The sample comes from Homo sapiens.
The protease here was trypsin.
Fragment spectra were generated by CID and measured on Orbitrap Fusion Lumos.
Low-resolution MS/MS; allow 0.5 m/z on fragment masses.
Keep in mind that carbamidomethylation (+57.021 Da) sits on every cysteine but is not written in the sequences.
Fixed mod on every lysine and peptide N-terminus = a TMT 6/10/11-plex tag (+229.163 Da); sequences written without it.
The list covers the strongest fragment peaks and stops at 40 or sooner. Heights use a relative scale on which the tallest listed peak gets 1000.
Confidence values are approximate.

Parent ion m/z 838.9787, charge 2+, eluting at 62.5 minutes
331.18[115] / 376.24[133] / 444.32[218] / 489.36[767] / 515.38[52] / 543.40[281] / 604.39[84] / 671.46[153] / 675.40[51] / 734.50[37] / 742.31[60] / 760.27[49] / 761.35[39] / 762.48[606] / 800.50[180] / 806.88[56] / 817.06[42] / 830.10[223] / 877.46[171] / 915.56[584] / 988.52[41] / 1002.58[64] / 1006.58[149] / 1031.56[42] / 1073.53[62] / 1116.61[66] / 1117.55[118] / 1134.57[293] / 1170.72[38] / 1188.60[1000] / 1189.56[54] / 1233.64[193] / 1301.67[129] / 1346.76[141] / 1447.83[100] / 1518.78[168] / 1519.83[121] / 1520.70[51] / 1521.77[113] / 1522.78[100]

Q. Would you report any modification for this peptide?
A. None.

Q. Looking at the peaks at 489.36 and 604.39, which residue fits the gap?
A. The step is 115.03; aspartate (D) has residue mass 115.03 and matches it.

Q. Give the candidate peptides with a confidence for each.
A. TLVQEDSADLK - very high

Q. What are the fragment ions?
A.
y1 376.24
y2 489.36
y3 604.39
y4 675.40
y5 762.48
y6 877.46
y7 1006.58
y8 1134.57
y9 1233.64
y10 1346.76
b1 331.18
b2 444.32
b3 543.40
b4 671.46
b5 800.50
b6 915.56
b7 1002.58
b8 1073.53
b9 1188.60
b10 1301.67
y7-H2O 988.52
y8-H2O 1116.61
y8-NH3 1117.55
b9-H2O 1170.72
a3 515.38
parent-H2O(2+) 830.10
b9 13C 1189.56

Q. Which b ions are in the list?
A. b1, b2, b3, b4, b5, b6, b7, b8, b9 and b10.

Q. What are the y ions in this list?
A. y1, y2, y3, y4, y5, y6, y7, y8, y9 and y10.

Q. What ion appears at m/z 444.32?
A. That peak, m/z 444.32, is b2: the first 2 residues (TL), charge 1+.